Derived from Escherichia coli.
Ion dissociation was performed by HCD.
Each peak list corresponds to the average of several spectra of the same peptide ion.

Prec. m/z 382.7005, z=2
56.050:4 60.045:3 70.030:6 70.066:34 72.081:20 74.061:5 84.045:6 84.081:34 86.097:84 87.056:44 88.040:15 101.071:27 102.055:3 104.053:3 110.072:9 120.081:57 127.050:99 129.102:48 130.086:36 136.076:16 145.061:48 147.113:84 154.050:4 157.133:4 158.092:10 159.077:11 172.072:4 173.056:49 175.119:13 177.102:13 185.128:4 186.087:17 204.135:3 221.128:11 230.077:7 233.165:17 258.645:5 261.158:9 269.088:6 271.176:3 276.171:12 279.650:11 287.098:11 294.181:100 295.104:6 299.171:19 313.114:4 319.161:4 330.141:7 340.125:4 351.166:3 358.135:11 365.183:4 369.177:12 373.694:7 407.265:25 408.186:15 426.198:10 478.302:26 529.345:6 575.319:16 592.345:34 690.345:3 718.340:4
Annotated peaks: imm. K-17 at 84.081 | imm. L/I at 86.097 | imm. N at 87.056 | imm. D at 88.040 | imm. F at 120.081 | y1-18 at 129.102 | y1-17 at 130.086 | a2 at 145.061 | y1 at 147.113 | int(AI-28) at 157.133 | int(NA-28) at 158.092 | b2 at 173.056 | int(AI) at 185.128 | int(NA) at 186.087 | int(DN) at 230.077 | int(IF-28) at 233.165 | int(IF) at 261.158 | b3-18 at 269.088 | y2-18 at 276.171 | b3 at 287.098 | y2 at 294.181 | int(NAI) at 299.171 | a4 at 330.141 | b4-18 at 340.125 | b4 at 358.135 | p-18^2+ at 373.694 | y3 at 407.265 | y4 at 478.302 | y5-17 at 575.319 | y5 at 592.345 | y6-17 at 690.345
Leading candidate: GDNAIFK 0.99
PTMs: none; Molecular formula: C34H53N9O11; From protein: Uncharacterized protein YgeY (ygeY, P65807); Organism: Escherichia coli; Order not shown by the fragments: G1-D2